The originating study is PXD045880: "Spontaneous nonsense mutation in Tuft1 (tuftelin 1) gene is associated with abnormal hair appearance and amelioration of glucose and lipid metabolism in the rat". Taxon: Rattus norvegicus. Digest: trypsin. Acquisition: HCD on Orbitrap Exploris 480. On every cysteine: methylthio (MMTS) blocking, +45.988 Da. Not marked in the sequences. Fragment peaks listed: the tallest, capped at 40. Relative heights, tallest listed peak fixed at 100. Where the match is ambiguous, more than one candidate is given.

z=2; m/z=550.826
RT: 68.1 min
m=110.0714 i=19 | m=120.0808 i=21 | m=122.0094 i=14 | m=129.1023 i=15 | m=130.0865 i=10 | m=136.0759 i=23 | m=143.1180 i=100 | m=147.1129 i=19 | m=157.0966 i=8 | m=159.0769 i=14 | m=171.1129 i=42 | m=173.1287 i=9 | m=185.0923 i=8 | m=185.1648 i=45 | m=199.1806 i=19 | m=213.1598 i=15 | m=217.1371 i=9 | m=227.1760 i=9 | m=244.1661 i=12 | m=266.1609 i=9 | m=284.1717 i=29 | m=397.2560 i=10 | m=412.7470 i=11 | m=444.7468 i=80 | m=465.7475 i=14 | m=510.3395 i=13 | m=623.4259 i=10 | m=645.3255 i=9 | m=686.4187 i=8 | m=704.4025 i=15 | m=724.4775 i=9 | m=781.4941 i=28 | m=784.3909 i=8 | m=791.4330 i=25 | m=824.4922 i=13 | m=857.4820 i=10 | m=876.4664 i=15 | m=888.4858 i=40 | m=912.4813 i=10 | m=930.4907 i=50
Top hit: VLPSSLM[+15.9949]LPK 0.99
Calculated mass: 1099.6311 Da
Share of listed intensity explained: 39%
Backbone bonds with an ion: 5 of 9
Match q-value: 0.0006
Protein match: Citramalyl-CoA lyase, mitochondrial (Clybl, Q5I0K3)
Protein positions: 126-135
Protein's organism: Rattus norvegicus
Residues whose order the peaks leave open: V1-L2, S5-L8
Matched peaks:
y(1)-H2O+: 129.1023
y(1)-NH3+: 130.0865
y(1)+: 147.1129
a(2)+: 185.1648
b(2)+: 213.1598
y(2)+: 244.1661
y(8)-CH4SO++: 412.7470
y(8)++: 444.7468
PSSLM[+15.9949]L internal: 645.3255
y(6)+: 704.4025
y(7)+: 791.4330
y(8)-CH4SO+: 824.4922
b(8)+: 857.4820
y(8)+: 888.4858
Probable second peptide in the scan: GLCGTILIHK [z=2] - b(2)+ 171.1129, y(2)+ 284.1717, y(3)+ 397.2560, y(4)+ 510.3395, y(5)+ 623.4259, y(7)+ 781.4941, y(8)+ 930.4907